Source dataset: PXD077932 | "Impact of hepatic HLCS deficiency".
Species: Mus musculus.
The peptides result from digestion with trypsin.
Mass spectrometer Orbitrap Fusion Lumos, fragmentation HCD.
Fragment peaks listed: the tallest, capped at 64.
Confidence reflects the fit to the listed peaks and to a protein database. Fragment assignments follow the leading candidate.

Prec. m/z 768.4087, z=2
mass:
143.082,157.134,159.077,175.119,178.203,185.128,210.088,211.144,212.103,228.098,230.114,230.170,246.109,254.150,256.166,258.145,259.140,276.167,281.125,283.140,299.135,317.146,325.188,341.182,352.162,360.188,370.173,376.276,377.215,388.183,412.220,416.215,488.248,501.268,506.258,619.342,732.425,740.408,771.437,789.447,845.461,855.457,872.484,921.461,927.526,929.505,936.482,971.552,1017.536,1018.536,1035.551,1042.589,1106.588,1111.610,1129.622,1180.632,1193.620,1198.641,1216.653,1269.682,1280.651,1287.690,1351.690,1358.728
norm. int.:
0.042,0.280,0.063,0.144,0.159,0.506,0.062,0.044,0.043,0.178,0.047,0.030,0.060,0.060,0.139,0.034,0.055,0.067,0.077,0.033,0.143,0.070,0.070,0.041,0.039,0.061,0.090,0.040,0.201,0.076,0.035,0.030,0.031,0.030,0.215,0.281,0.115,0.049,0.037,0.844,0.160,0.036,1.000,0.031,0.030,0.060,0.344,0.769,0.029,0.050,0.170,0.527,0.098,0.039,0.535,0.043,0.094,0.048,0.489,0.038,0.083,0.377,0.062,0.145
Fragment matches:
- internal-AA, 143.082
- a2, 157.134
- internal-AS, 159.077
- y1, 175.119
- b2, 185.128
- internal-AAS-H2O, 212.103
- internal-ASS-H2O, 228.098
- internal-AAS, 230.114
- internal-ASS, 246.109
- b3, 256.166
- internal-SAV, 258.145
- y2-NH3, 259.140
- y2, 276.167
- internal-AASS, 317.146
- b4-H2O, 325.188
- y3-NH3, 360.188
- y3, 377.215
- b5-H2O, 412.220
- y4-H2O, 488.248
- b6, 501.268
- y4, 506.258
- y5, 619.342
- y6, 732.425
- y7-H2O, 771.437
- y7, 789.447
- y8-CH4SO, 872.484
- y8, 936.482
- y9-CH4SO, 971.552
- y9-H2O, 1017.536
- y9, 1035.551
- y10-CH4SO, 1042.589
- y10, 1106.588
- y11-CH4SO, 1129.622
- y11, 1193.620
- y12-CH4SO, 1216.653
- y12, 1280.651
- y13-CH4SO, 1287.690
- y13, 1351.690
- y14-CH4SO, 1358.728
Hits: {"IAASSAVM[+15.9949]GLIETTR": "confident, 99%"}
Mods: oxidation on M8; Monoisotopic mass: 1534.8025 Da; Mass error: +0.2 ppm; Explained intensity: 85%; Cleavages seen: 13 of 14; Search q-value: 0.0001; Protein match: Enoyl-CoA hydratase domain-containing protein 2, mitochondrial (Echdc2, Q3TLP5); Observed mass: 1534.803 Da